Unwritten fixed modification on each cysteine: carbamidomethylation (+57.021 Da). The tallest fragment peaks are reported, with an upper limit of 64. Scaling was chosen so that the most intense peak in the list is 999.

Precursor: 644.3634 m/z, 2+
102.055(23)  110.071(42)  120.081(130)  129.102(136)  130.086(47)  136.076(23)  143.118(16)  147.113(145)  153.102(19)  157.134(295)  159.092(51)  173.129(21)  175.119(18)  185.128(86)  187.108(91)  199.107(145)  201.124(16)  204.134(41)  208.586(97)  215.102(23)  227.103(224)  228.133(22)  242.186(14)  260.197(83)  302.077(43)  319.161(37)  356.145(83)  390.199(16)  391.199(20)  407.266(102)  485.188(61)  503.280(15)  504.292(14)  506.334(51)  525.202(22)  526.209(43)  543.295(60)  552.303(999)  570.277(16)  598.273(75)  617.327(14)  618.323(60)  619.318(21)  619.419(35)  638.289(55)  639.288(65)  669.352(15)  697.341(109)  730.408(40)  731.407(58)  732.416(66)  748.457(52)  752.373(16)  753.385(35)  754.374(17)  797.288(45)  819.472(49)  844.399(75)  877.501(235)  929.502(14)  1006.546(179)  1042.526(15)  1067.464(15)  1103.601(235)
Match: AIPEEELVFLK (high, 99%)
Calculated mass: 1286.7122 Da
Precursor mass error: +0.0 ppm
Share of listed intensity explained: 72%
Backbone bonds with an ion: 9 of 10
Order not shown by the fragments: A1-I2
Labelled peaks:
102.055(23)[Imm-E]  110.071(42)[n/a]  120.081(130)[Imm-F]  129.102(136)[y1-H2O+]  130.086(47)[y1-NH3+]  136.076(23)[n/a]  143.118(16)[n/a]  147.113(145)[y1+]  153.102(19)[n/a]  157.134(295)[a2+]  159.092(51)[n/a]  173.129(21)[n/a]  175.119(18)[n/a]  185.128(86)[b2+]  187.108(91)[n/a]  199.107(145)[PE-CO internal]  201.124(16)[n/a]  204.134(41)[n/a]  208.586(97)[n/a]  215.102(23)[n/a]  227.103(224)[PE internal]  228.133(22)[n/a]  242.186(14)[y2-H2O+]  260.197(83)[y2+]  302.077(43)[n/a]  319.161(37)[n/a]  356.145(83)[PEE internal]  390.199(16)[n/a]  391.199(20)[n/a]  407.266(102)[y3+]  485.188(61)[PEEE internal]  503.280(15)[n/a]  504.292(14)[n/a]  506.334(51)[y4+]  525.202(22)[n/a]  526.209(43)[n/a]  543.295(60)[y9-H2O++]  552.303(999)[y9++]  570.277(16)[n/a]  598.273(75)[PEEEL internal]  617.327(14)[n/a]  618.323(60)[n/a]  619.318(21)[n/a]  619.419(35)[y5+]  638.289(55)[n/a]  639.288(65)[n/a]  669.352(15)[n/a]  697.341(109)[PEEELV internal]  730.408(40)[n/a]  731.407(58)[n/a]  732.416(66)[n/a]  748.457(52)[y6+]  752.373(16)[n/a]  753.385(35)[n/a]  754.374(17)[n/a]  797.288(45)[n/a]  819.472(49)[n/a]  844.399(75)[n/a]  877.501(235)[y7+]  929.502(14)[n/a]  1006.546(179)[y8+]  1042.526(15)[n/a]  1067.464(15)[n/a]  1103.601(235)[y9+]

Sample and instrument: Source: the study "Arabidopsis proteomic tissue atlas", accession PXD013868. The sample analysed here came from Arabidopsis thaliana. The sample: strain: Columbia-0; genotype: wild type. Enzymatic digestion was performed using trypsin. These are HCD spectra acquired on Q Exactive HF.